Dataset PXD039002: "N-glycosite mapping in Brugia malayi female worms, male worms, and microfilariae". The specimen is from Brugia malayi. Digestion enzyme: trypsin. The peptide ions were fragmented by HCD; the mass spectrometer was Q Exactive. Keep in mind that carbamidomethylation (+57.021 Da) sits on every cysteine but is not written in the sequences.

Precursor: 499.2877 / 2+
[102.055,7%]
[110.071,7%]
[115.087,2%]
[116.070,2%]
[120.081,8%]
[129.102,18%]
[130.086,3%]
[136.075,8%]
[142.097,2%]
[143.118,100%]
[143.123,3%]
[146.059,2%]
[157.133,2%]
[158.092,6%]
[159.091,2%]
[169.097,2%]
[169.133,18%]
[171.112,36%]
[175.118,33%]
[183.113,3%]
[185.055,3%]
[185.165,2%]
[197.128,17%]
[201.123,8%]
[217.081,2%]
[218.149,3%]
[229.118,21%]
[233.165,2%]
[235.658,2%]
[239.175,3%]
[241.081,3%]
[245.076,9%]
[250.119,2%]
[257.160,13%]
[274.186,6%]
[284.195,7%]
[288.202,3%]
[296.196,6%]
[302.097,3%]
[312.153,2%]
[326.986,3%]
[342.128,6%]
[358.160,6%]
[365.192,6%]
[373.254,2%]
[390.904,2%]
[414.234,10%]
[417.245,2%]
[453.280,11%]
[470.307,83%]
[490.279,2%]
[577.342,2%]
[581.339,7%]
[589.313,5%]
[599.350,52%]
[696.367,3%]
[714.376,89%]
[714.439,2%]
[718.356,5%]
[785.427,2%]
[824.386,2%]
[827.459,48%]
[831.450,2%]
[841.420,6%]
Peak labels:
y1+ 175.118
y2+ 274.186
y3+ 373.254
y4+ 470.307
y4++ 235.658
y5+ 599.350
y6+ 714.376
y7+ 827.459
y7++ 414.234
b2+ 171.112
b3+ 284.195
y1-NH3+ 158.092
y2-NH3+ 257.160
y4-NH3+ 453.280
y5-H2O+ 581.339
y6-H2O+ 696.367
a2+ 143.118
parent-H2O++ 490.279
internal-PV-CO 169.133
internal-PV 197.128
internal-LD-CO 201.123
internal-DE-CO 217.081
internal-LD 229.118
internal-DE 245.076
internal-PVV 296.196
internal-DEP 342.128
internal-LDE 358.160
imm(E) 102.055
Assignment: GLLDEPVVR, 99%
Molecular formula: C44H76N12O14
Calculated monoisotopic mass: 996.5604 Da
Mass error: +0.5 ppm
Cleavages seen: 7 of 8
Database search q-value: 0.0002
Species: Brugia malayi